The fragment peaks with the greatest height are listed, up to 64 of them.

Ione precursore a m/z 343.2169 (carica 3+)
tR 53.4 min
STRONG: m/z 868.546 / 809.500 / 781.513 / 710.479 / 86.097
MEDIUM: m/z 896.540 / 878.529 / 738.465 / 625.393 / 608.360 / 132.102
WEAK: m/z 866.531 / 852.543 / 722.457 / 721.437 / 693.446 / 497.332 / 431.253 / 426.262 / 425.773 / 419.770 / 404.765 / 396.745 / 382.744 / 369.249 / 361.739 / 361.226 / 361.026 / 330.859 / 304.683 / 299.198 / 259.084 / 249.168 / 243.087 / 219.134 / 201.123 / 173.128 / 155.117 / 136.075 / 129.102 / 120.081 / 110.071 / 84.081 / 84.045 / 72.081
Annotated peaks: [(84.045, "immonium Q-NH3"), (86.097, "immonium L/I"), (132.102, "y1"), (201.123, "y2-H2O"), (219.134, "y2"), (249.168, "b4++"), (304.683, "b5-NH3++"), (361.226, "b6-NH3++"), (396.745, "b7-NH3++"), (497.332, "b4"), (608.360, "b5-NH3"), (625.393, "b5"), (710.479, "a6"), (721.437, "b6-NH3"), (738.465, "b6"), (781.513, "a7"), (809.500, "b7"), (868.546, "a8"), (878.529, "b8-H2O"), (896.540, "b8")]
Call: RIRAQLASL 99%
Calculated mass: 1026.6298 Da | Matched intensity: 88% | Source protein: Deoxycytidine kinase (DCK, P27707) | Measured neutral mass: 1026.629 Da

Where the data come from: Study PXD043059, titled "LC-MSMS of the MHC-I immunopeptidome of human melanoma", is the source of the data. The sample was prepared from Homo sapiens. The sample: extract: MHC class I immunoprecipitated peptides. The spectra come from peptides that were not subjected to protease digestion. MS used: orbitrap.